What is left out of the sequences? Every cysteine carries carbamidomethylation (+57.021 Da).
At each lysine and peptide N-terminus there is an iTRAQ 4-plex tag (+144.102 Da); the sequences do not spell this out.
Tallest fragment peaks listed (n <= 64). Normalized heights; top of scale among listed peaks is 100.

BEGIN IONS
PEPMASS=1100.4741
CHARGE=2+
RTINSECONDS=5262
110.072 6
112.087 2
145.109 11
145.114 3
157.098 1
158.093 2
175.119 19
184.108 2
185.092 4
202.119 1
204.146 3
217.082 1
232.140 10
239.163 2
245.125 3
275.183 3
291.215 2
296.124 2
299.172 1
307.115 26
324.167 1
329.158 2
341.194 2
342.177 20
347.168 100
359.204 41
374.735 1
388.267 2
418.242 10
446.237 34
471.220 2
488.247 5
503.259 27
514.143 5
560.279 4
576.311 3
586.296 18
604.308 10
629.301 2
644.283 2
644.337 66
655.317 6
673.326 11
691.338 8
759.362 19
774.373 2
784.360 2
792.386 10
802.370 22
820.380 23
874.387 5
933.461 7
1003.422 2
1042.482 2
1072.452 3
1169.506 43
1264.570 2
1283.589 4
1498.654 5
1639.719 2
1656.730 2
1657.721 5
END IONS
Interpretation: SDVGTSELPS[Phospho]EDDGVEPSR (confident, 99%)
Formula: C83[13C]3H139N23[15N]O41P; Calculated monoisotopic mass: 2198.9338 Da; Precursor error: -0.1 ppm; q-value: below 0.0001; From protein: C2 domain-containing protein 3 (C2cd3, Q52KB6); Precursor neutral mass: 2198.934 Da
Peak assignments:
112.087,imm R-NH3
145.109,whole tag
157.098,int. VG
158.093,y1-NH3
175.119,y1
185.092,int. PS
204.146,a1
217.082,int. SE
232.140,b1
245.125,y2-NH3
329.158,b2-H2O
341.194,y3-H2O
342.177,y3-NH3
347.168,b2
359.204,y3
418.242,a3
446.237,b3
471.220,y4-NH3
488.247,y4
503.259,b4
576.311,a5
586.296,b5-H2O
604.308,b5
644.337,y6
673.326,b6-H2O
691.338,b6
759.362,y7
792.386,a7
802.370,b7-H2O
820.380,b7
874.387,y8
933.461,b8
1072.452,y10-H3PO4
1169.506,y11-H3PO4
1498.654,y14-H3PO4
1656.730,y16-H3PO4

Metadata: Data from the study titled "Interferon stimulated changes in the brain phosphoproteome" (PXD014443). The sample was taken from Mus musculus. Conditions of this sample: material: primary astrocytes; extract: singly phosphorylated peptides; fraction: 2. Proteolysis was carried out with trypsin. The peptides were measured on Q Exactive.